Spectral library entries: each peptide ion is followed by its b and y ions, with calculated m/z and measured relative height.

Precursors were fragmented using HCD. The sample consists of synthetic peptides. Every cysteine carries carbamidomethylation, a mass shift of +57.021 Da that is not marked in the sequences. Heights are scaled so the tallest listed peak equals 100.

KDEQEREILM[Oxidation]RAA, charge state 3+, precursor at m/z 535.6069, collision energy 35
> 161.092	6 y2+
> 187.090	1 b3++
> 244.129	14 b2+
> 289.160	1 y5++
> 317.193	5 y3+
> 373.172	2 b3+
> 393.691	2 b6++
> 410.223	1 y7++
> 458.212	4 b7++
> 464.229	6 y4+
> 488.274	5 y8++
> 514.754	5 b8++
> 552.795	6 y9++
> 571.296	6 b9++
> 577.313	9 y5+
> 616.824	14 y10++
> 644.814	28 b10++
> 681.346	37 y11++
> 690.397	2 y6+
> 738.859	100 y12++
> 758.383	2 b12++
> 819.439	3 y7+

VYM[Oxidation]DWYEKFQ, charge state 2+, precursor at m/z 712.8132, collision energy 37
> 147.076	87 y1+
> 263.139	57 b2+
> 294.145	82 y2+
> 410.174	15 b3+
> 422.240	100 y3+
> 525.201	17 b4+
> 551.282	49 y4+
> 711.281	10 b5+
> 714.346	38 y5+
> 874.344	2 b6+
> 900.425	14 y6+
> 1015.452	11 y7+
> 1162.487	4 y8+

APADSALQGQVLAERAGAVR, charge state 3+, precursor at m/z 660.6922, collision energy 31
> 169.097	42 b2+
> 175.119	11 y1+
> 240.134	15 b3+
> 315.196	4 y6++
> 355.161	18 b4+
> 402.246	1 y4+
> 415.236	4 y8++
> 442.193	12 b5+
> 471.778	4 y9++
> 513.230	7 b6+
> 521.312	4 y10++
> 585.341	5 y11++
> 613.852	54 y12++
> 626.314	4 b7+
> 629.384	1 y6+
> 677.881	63 y13++
> 734.423	65 y14++
> 754.373	5 b8+
> 769.942	47 y15++
> 813.458	69 y16++
> 818.426	1 b17++
> 870.971	79 y17++
> 906.490	100 y18++
> 955.016	7 y19++

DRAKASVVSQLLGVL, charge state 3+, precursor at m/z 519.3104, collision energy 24
> 132.102	44 y1+
> 231.170	7 y2+
> 272.135	1 b2+
> 288.192	4 y3+
> 315.172	1 b6++
> 343.172	1 b3+
> 364.706	1 b7++
> 401.276	2 y4+
> 414.240	2 b8++
> 471.267	1 b4+
> 521.786	11 b10++
> 542.305	1 b5+
> 578.328	36 b11++
> 629.337	1 b6+
> 634.870	17 b12++
> 663.380	100 b13++
> 712.915	30 b14++
> 728.405	1 b7+
> 827.473	1 b8+
> 1042.564	1 b10+
> 1155.648	1 b11+
> 1325.754	1 b13+

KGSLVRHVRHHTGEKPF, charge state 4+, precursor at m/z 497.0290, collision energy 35
> 166.086	2 y1+
> 186.124	1 b2+
> 263.139	97 y2+
> 321.208	2 b6++
> 339.676	1 y6++
> 386.240	1 b4+
> 391.234	2 y3+
> 408.206	2 y7++
> 436.590	1 b11+++
> 448.902	1 y11+++
> 470.273	1 b12+++
> 476.735	2 y8++
> 489.280	7 b13+++
> 500.936	1 y12+++
> 520.277	1 y4+
> 532.294	14 b14+++
> 533.959	1 y13+++
> 571.653	2 y14+++
> 574.992	20 b15+++
> 585.852	1 b10++
> 600.664	12 y15+++
> 607.343	1 b16+++
> 619.671	100 y16+++
> 654.381	1 b11++
> 672.850	3 y11++
> 678.346	1 y6+
> 733.416	1 b13++
> 797.937	44 b14++
> 815.405	1 y7+
> 861.985	1 b15++

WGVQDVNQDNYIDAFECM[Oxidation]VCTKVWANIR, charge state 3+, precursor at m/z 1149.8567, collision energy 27
> 175.119	31 y1+
> 244.108	57 b2+
> 343.176	44 b3+
> 471.235	60 b4+
> 574.306	22 y9++
> 586.262	52 b5+
> 659.362	54 y5+
> 685.330	42 b6+
> 841.894	39 y13++
> 915.428	45 y14++
> 927.432	23 b8+
> 950.947	29 y15++
> 1008.460	84 y16++
> 1065.002	36 y17++
> 1146.534	53 y18++
> 1147.604	48 y9+
> 1203.556	44 y19++
> 1246.672	27 y10+
> 1261.069	49 y20++
> 1325.098	39 y21++
> 1382.120	94 y22++
> 1431.654	43 y23++
> 1432.649	25 b12+
> 1489.167	100 y24++

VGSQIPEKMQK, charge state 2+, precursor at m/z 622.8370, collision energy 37
> 147.113	7 y1+
> 157.097	17 b2+
> 244.129	7 b3+
> 275.171	7 y2+
> 372.188	20 b4+
> 380.705	5 y6++
> 406.212	19 y3+
> 437.247	1 y7++
> 485.272	4 b5+
> 501.276	1 y8++
> 534.307	17 y4+
> 544.792	1 y9++
> 573.303	3 y10++
> 582.325	1 b6+
> 663.349	5 y5+
> 711.367	1 b7+
> 760.402	100 y6+
> 873.486	12 y7+
> 970.503	1 b9+
> 1001.545	1 y8+
> 1088.577	1 y9+
> 1145.598	2 y10+

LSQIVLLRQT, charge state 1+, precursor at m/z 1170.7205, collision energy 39
> 201.123	5 b2+
> 248.124	4 y2+
> 329.182	100 b3+
> 404.225	7 y3+
> 442.266	59 b4+
> 517.309	5 y4+
> 541.334	35 b5+
> 630.393	5 y5+
> 654.419	10 b6+
> 729.462	3 y6+
> 767.503	2 b7+
> 842.546	2 y7+
> 923.604	16 b8+
> 970.604	1 y8+
> 1051.662	7 b9+

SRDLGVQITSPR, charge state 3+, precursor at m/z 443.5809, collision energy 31
> 175.119	10 y1+
> 230.629	2 y4++
> 244.140	2 b2+
> 265.140	1 b5++
> 272.172	16 y2+
> 287.171	1 y5++
> 314.674	5 b6++
> 359.167	4 b3+
> 359.204	23 y3+
> 378.704	2 b7++
> 435.246	2 b8++
> 460.251	100 y4+
> 472.251	5 b4+
> 485.769	1 b9++
> 529.273	95 b5+
> 573.336	72 y5+
> 628.341	61 b6+
> 701.394	31 y6+
> 756.400	44 b7+
> 869.484	2 b8+

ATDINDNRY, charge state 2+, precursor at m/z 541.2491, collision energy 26
> 173.092	25 b2+
> 182.081	6 y1+
> 288.119	36 b3+
> 338.182	3 y2+
> 341.151	1 y5++
> 397.693	3 y6++
> 401.203	11 b4+
> 450.712	3 b8++
> 452.225	15 y3+
> 455.207	6 y7++
> 505.731	13 y8++
> 515.246	3 b5+
> 567.252	21 y4+
> 630.273	2 b6+
> 681.295	100 y5+
> 794.379	31 y6+
> 900.417	2 b8+
> 909.406	76 y7+
> 1010.454	4 y8+

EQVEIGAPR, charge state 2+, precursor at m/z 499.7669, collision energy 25
> 175.119	1 y1+
> 257.161	1 y5++
> 258.108	23 b2+
> 272.172	19 y2+
> 321.682	1 y6++
> 343.209	8 y3+
> 357.177	6 b3+
> 371.216	5 y7++
> 400.230	100 y4+
> 435.246	1 y8++
> 486.219	4 b4+
> 513.314	50 y5+
> 599.304	2 b5+
> 642.357	58 y6+
> 656.325	1 b6+
> 727.362	1 b7+
> 741.425	48 y7+
> 869.484	1 y8+

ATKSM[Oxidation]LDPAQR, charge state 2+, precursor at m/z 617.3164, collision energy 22
> 173.092	1 b2+
> 175.119	6 y1+
> 301.187	7 b3+
> 388.219	3 b4+
> 471.267	100 y4+
> 531.274	31 y9++
> 535.254	7 b5+
> 648.339	7 b6+
> 699.378	9 y6+
> 763.365	68 b7+
> 846.414	8 y7+
> 933.446	27 y8+
> 1059.514	3 b10+